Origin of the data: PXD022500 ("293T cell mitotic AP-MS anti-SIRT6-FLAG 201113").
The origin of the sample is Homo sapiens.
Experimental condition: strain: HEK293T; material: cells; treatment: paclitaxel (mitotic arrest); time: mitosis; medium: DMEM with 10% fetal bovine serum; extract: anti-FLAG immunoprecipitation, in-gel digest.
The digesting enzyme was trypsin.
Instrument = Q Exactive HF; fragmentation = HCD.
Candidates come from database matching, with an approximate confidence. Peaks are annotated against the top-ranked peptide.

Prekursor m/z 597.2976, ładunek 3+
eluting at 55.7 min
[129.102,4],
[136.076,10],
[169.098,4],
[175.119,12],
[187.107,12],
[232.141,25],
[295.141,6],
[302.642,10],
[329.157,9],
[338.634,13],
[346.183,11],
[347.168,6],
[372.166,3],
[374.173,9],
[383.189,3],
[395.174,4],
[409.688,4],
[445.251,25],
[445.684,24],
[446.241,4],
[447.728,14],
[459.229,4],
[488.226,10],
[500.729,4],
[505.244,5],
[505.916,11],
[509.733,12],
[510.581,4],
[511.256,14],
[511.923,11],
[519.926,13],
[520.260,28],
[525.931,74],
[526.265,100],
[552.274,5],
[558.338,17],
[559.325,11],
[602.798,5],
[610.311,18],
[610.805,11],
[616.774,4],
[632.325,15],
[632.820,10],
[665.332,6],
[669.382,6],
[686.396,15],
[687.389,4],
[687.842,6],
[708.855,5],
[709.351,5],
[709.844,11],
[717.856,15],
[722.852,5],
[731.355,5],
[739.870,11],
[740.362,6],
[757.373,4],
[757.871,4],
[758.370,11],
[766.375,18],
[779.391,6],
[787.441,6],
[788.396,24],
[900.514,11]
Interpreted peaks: 175.119 is y1; 232.141 is y2; 346.183 is y3; 445.251 is y4; 558.338 is y5; 686.396 is y6; 787.441 is y7; 632.325 is y11 2+; 739.870 is y13 2+; 788.396 is y14 2+; 525.931 is y14 3+; 329.157 is y3-NH3; 687.842 is y12-NH3 2+; 731.355 is y13-NH3 2+; 779.391 is y14-H2O 2+; 187.107 is a2; 526.265 is y14 3+ iso1
Interpretation: VDPSQPIDLTQLVNGR plus a calcium ion in place of two protons (+37.947 Da), site not determined
Match confidence: good, 90%
Other contenders: -
Protein match: Large ribosomal subunit protein uL15m (MRPL15, Q9P015) | Measured neutral mass: 1788.871 Da